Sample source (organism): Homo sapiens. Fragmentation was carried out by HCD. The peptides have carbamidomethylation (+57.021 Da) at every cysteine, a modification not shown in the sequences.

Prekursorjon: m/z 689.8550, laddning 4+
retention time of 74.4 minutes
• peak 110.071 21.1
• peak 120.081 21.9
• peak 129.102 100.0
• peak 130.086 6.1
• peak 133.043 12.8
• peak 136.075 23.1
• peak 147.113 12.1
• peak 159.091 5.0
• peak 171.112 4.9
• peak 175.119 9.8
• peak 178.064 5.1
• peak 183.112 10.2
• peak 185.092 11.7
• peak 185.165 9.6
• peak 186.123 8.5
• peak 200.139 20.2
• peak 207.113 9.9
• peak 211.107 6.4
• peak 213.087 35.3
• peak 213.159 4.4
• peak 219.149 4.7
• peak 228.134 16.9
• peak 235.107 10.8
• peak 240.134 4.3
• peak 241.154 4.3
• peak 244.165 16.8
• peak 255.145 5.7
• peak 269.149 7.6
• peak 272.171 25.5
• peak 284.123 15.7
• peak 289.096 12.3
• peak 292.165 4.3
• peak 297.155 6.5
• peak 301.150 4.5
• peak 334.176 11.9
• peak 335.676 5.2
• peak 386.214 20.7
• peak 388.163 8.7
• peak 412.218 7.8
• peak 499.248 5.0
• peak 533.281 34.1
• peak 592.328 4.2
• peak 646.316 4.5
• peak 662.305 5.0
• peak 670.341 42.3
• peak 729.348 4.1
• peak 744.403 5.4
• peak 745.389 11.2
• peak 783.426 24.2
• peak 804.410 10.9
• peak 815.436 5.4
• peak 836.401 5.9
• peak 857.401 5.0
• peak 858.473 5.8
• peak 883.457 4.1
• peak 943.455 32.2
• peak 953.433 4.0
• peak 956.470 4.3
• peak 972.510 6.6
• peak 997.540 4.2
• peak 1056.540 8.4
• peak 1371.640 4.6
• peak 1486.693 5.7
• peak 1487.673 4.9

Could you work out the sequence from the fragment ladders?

The precursor at m/z 689.8550 with charge 4+ has a neutral mass of 2755.391 Da.

We read the y series from the C-terminus, starting from water plus a proton (19.018):
y1 175.119: +156.101 = R
y2 272.171: +97.052 = P
y3 386.214: +114.043 = N
y4 533.281: +147.067 = F
y5 670.341: +137.060 = H
y6 783.426: +113.085 = L/I
y7 943.455: +160.029 = C(+57.02)
y8 1056.540: +113.085 = L/I
y? 1486.693: +430.153 = a stretch of undetermined residues
Spacing between the final y ion and MH+: 1269.71 = a stretch of undetermined residues

b series from the N-terminal end, starting value H+ (1.007):
b2 213.087: +212.080 = a mass that would fit D + P
b3 284.123: +71.036 = A
b4 412.218: +128.095 = K
b5 499.248: +87.030 = S
b6 646.316: +147.068 = F
b7 745.389: +99.073 = V
b8 858.473: +113.084 = L/I
b9 972.510: +114.037 = N

From b 972.510, y 1486.693 and the neutral mass: 298.20 = a stretch of undetermined residues

That gives [gap 212.080]AKSFVLN[gap 298.20][gap 430.153]LCLHFNPR; these steps do not settle the rest. L is written for L/I.

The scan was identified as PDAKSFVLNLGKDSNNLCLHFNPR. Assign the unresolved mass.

212.080: PD, 212.080 by calculation
298.20: LGK, 298.200 by calculation
430.153: DSNN, 430.145 by calculation
Its calculated mass is 2755.386 Da, and the precursor gives 2755.391.

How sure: firm, 99%
Fragment annotation: y1 +R = 175.119 | y2 +P = 272.171 | y3 +N = 386.214 | y4 +F = 533.281 | y5 +H = 670.341 | y5²⁺ = 335.676 | y6 +L = 783.426 | y7 +C = 943.455 | y8 +L = 1056.540 | y12 = 1486.693 | y14²⁺ +GK = 836.401 | b2 +PD = 213.087 | b3 +A = 284.123 | b4 +K = 412.218 | b5 +S = 499.248 | b6 +F = 646.316 | b7 +V = 745.389 | b8 +L = 858.473 | b9 +N = 972.510 | y2-NH3 = 255.145 | a2 = 185.092 | internal LG = 171.112 | internal VL-CO = 185.165 | internal GK = 186.123 | internal AK = 200.139 | internal SF-CO = 207.113 | internal VL = 213.159 | internal LN = 228.134 | internal SF = 235.107 | internal GKD = 301.150 | internal SFV = 334.176 | internal NLC = 388.163 | imm. H = 110.071 | imm. F = 120.081 | imm. C(cam) = 133.043